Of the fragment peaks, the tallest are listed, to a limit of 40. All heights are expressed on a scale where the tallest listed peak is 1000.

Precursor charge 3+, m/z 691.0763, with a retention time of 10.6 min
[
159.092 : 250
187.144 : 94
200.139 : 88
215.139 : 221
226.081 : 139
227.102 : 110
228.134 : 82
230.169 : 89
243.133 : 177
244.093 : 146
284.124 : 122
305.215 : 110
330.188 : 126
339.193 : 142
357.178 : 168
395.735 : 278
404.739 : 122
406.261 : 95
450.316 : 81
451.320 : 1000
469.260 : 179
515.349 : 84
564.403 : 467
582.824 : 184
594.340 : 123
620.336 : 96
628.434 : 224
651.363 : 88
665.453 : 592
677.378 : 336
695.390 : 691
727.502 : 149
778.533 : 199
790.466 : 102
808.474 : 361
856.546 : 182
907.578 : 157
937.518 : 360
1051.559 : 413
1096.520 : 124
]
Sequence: (tmtpro)-TSTTIENIEITIK(tmtpro) (very strong, 99%)
Mods: a TMTpro tag on the N-terminus and a TMTpro tag on K13
Intensity explained: 70%
Neutral mass: 2070.207 Da
Cleavage: one end was not made by the enzyme
Order not fixed by the main ion series: S2-T3
Labelled peaks:
187.144 internal-TI-CO
200.139 internal-NI-CO
215.139 internal-TI
226.081 internal-EN-H2O
228.134 internal-NI
243.133 internal-IE
244.093 internal-EN
305.215 intact tag
357.178 internal-IEN
406.261 b(1)
451.320 y(1)
564.403 y(2)
594.340 b(3)
665.453 y(3)
677.378 b(4)-H2O
695.390 b(4)
778.533 y(4)
790.466 b(5)-H2O
808.474 b(5)
907.578 y(5)
937.518 b(6)
1051.559 b(7)

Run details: Source species: Homo sapiens. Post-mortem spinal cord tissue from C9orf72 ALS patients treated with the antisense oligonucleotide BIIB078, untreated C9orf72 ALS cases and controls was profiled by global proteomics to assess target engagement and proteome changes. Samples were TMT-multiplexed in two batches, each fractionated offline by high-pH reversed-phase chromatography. Experimental condition: run type: fraction series; material: spinal cord tissue; extract: high-pH reversed-phase peptide fraction; fraction: 86. Digested with trypsin. Measured on Orbitrap Astral (HCD).